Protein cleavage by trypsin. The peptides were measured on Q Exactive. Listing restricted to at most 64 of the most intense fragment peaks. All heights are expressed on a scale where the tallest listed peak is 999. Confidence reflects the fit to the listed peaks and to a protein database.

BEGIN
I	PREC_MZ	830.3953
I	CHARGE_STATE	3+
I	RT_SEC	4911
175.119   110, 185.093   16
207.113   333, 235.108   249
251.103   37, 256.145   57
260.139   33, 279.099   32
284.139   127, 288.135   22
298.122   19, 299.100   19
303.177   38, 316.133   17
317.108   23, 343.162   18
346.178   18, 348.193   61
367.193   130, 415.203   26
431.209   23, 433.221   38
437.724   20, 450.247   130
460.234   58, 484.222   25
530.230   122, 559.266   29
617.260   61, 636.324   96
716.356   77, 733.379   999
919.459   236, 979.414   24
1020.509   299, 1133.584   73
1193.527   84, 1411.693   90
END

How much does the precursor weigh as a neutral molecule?
Using (m/z − 1.00728) × 3, the mass is 2488.164 Da.

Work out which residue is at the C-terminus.
The residue is arginine (R).

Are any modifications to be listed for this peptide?
No modifications to list.

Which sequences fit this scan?
SFLGGDSPSMVDYLTWPWFQR, 0.99

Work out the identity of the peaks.
y1	175.119
SP internal	185.093
a2	207.113
b2	235.108
DY-CO internal	251.103
WP-CO internal	256.145
TW-CO internal	260.139
DY internal	279.099
WP internal	284.139
TW internal	288.135
PSM-H2O internal	298.122
y2	303.177
PSM internal	316.133
GGDS internal	317.108
LGGD internal	343.162
b3	348.193
y5++	367.193
PSMV internal	415.203
PWF internal	431.209
y3-NH3	433.221
y3	450.247
y6++	460.234
PSMVD internal	530.230
PWFQ internal	559.266
y4	636.324
y5-NH3	716.356
y5	733.379
y6	919.459
b10	979.414
y7	1020.509
y8	1133.584
b12	1193.527
y10	1411.693

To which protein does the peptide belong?
Glutathione S-transferase omega-1 (Gsto1, O09131), residues 162 to 182.

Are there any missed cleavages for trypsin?
None present.

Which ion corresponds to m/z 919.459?
m/z 919.459 corresponds to y6, i.e. the last 6 residues (WPWFQR), charge 1+.

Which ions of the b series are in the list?
b2, b3, b10 and b12.